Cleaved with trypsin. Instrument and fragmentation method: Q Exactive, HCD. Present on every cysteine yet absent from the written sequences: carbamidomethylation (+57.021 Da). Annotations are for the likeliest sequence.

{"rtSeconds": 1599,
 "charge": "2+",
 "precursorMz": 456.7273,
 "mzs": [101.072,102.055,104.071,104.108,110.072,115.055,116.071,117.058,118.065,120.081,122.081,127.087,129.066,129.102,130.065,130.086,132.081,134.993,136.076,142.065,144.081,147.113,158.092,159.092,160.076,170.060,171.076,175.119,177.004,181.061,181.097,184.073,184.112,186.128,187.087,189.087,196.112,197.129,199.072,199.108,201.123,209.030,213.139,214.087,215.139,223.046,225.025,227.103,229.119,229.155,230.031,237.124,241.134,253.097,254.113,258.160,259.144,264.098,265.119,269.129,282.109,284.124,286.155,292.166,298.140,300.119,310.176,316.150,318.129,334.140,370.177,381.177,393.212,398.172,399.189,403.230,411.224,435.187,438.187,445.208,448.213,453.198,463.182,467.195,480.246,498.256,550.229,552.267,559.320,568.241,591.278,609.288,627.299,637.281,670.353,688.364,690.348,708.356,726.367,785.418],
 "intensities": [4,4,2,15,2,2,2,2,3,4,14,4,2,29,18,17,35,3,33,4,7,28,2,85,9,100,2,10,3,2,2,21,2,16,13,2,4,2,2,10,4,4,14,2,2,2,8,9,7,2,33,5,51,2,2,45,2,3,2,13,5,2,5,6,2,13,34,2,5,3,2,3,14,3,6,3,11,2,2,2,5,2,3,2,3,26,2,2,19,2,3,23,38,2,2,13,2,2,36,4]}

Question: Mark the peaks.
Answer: 147.113 = y1, 310.176 = y2, 411.224 = y3, 498.256 = y4, 627.299 = y5, 726.367 = y6, 286.155 = b2, 129.102 = y1-H2O, 130.086 = y1-NH3, 292.166 = y2-H2O, 393.212 = y3-H2O, 480.246 = y4-H2O, 609.288 = y5-H2O, 708.356 = y6-H2O, 258.160 = a2, 448.213 = parent-NH3++, 298.140 = internal-VES-H2O, 300.119 = internal-EST-H2O, 316.150 = internal-VES, 318.129 = internal-EST, 102.055 = E immonium, 136.076 = Y immonium, 159.092 = W immonium

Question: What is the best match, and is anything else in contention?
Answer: WVESTYK - very strong, 99%

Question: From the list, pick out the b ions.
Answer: b2.

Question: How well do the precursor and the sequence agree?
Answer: A theoretical m/z of 456.7267 puts the error at +1.3 ppm.